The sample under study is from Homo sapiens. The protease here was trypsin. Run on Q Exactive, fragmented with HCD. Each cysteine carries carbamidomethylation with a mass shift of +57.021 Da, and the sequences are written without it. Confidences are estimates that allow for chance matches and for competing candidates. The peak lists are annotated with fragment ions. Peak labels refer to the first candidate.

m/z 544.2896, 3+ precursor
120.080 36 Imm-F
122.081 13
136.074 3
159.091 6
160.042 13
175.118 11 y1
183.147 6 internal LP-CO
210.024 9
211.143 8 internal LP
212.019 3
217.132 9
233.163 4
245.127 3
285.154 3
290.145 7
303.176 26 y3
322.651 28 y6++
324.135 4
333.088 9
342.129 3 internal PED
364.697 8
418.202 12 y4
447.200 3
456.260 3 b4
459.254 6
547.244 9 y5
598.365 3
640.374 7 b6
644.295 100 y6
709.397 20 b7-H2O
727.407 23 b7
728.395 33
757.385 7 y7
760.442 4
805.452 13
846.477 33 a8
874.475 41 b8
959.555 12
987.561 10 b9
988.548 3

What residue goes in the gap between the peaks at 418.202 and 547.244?
Gap: 129.042 | Match: glutamate (E) | Residue mass: 129.043

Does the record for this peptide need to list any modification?
No, none to report.

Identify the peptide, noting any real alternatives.
GRLEIASFLPEDAGR
Estimated confidence: confident, 99%
Alternative assignments: -

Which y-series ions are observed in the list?
y1, y3, y4, y5, y6 and y7.

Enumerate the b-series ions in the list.
b4, b6, b7, b8 and b9.

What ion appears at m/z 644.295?
The ion observed at m/z 644.295 is y6. It represents the last 6 residues (PEDAGR), charge 1+.